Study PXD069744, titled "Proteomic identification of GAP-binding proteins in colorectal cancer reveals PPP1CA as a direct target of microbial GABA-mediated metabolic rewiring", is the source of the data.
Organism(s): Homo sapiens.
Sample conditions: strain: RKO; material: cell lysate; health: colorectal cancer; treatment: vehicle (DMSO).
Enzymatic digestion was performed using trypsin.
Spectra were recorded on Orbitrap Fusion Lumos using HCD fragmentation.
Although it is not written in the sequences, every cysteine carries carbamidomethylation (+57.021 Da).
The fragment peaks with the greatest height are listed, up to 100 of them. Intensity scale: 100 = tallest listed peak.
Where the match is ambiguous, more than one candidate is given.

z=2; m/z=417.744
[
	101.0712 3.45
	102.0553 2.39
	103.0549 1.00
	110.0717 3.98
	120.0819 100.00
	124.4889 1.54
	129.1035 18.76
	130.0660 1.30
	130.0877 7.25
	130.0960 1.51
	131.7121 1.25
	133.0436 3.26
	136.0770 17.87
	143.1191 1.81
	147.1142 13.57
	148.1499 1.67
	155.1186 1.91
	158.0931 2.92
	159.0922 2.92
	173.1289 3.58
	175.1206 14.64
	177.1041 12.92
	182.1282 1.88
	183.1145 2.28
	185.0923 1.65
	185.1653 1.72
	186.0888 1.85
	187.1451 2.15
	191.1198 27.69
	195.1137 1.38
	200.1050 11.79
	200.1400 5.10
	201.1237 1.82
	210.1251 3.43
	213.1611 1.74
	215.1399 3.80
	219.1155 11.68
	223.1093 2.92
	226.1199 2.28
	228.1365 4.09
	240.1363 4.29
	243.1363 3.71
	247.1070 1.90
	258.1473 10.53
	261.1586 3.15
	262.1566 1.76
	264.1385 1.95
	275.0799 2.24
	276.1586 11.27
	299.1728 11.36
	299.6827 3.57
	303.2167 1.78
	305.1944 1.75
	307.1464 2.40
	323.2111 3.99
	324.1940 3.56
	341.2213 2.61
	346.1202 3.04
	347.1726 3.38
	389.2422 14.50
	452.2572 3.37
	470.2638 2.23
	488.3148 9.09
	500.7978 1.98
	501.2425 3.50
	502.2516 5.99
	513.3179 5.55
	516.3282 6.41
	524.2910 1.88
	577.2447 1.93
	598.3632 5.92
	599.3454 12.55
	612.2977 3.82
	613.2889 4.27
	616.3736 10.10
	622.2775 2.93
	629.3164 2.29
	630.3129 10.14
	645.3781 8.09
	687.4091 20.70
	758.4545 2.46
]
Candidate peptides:
1) FAQVLEK - 99%
Formula: C39H63N9O11 | Matched intensity: 64% | Bond coverage: 6 of 6 | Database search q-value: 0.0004
What each peak is: {"101.0712": "Q immonium", "102.0553": "E immonium", "120.0819": "F immonium", "129.1035": "y1-H2O", "130.0877": "y1-NH3", "147.1142": "y1", "185.1653": "int VL-CO", "191.1198": "a2", "200.1050": "int AQ", "200.1400": "int QV-CO", "213.1611": "int VL", "215.1399": "int LE-CO", "219.1155": "b2", "228.1365": "int QV", "243.1363": "int LE", "258.1473": "y2-H2O", "276.1586": "y2", "299.1728": "int AQV", "299.6827": "y5-H2O++", "341.2213": "int QVL", "347.1726": "b3", "389.2422": "y3", "470.2638": "int QVLE", "488.3148": "y4", "598.3632": "y5-H2O", "599.3454": "y5-NH3", "616.3736": "y5", "687.4091": "y6"}